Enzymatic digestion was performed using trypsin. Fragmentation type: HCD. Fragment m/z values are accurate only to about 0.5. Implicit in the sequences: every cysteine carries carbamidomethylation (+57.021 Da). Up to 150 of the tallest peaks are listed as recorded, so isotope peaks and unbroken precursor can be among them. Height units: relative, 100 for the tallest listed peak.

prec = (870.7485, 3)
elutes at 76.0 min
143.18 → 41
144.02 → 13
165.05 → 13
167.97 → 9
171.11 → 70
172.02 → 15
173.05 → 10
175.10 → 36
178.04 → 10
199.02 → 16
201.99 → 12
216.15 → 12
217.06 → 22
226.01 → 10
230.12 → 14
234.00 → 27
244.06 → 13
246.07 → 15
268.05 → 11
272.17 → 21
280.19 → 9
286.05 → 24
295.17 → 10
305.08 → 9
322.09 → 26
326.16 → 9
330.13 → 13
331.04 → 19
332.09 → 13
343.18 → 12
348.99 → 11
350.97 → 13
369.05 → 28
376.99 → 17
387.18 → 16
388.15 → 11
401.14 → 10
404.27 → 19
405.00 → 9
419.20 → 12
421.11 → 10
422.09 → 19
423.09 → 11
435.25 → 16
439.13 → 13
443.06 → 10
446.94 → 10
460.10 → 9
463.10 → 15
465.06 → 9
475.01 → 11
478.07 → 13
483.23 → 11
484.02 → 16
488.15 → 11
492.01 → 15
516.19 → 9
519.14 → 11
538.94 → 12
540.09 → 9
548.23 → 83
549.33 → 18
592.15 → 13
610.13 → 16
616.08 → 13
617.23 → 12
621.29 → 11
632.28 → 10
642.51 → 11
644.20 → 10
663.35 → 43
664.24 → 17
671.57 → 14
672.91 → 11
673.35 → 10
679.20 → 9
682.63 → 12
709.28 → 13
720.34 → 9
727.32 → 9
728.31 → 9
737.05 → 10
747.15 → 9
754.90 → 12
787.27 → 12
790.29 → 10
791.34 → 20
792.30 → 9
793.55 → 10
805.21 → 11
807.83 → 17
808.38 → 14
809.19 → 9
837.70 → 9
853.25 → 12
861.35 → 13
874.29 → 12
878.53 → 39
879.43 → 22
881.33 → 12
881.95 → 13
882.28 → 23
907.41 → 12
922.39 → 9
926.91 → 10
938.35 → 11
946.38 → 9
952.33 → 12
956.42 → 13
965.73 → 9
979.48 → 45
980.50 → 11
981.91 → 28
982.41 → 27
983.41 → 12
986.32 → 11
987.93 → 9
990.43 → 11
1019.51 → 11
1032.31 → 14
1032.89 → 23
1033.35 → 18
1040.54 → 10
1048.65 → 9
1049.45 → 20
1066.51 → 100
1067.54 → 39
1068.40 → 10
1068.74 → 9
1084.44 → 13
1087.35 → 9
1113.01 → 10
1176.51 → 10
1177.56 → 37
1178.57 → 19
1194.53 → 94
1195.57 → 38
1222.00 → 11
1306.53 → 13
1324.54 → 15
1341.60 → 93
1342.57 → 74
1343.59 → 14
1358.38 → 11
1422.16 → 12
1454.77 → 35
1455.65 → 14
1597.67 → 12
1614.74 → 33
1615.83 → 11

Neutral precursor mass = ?
2609.224 Da, the result of (m/z minus 1.00728) times 3.

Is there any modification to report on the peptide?
Modifications to report: none.

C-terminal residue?
Arginine, written R.

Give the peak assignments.
y1 175.10
y2 322.09
y3 435.25
y4 548.23
y5 663.35
y6 791.34
y7 878.53
y8 979.48
y9 1066.51
y10 1194.53
y11 1341.60
y11^2 671.57
y12 1454.77
y13 1614.74
y14^2 881.33
y15^2 938.35
y16^2 981.91
b2 171.11
b3 272.17
b4 387.18
y2-NH3 305.08
y9-NH3 1049.45
y10-H2O 1176.51
y10-NH3 1177.56
a2 143.18
a3 244.06
y4 isotope 549.33
y5 isotope 664.24
y6 isotope 792.30
y7 isotope 879.43
y8 isotope 980.50
y9 isotope 1067.54
y10-NH3 isotope 1178.57
y10 isotope 1195.57
y11 isotope 1342.57
y12 isotope 1455.65
y13 isotope 1615.83

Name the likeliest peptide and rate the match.
AVTDCTSNFCLFQSTSKDLLFR (almost certain)

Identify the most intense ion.
The signal at m/z 1066.51 is annotated y9: the last 9 residues (STSKDLLFR), charge 1+.

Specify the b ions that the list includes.
b2, b3 and b4.

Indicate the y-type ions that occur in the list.
y1, y2, y3, y4, y5, y6, y7, y8, y9, y10, y11, y12, y13, y14, y15 and y16.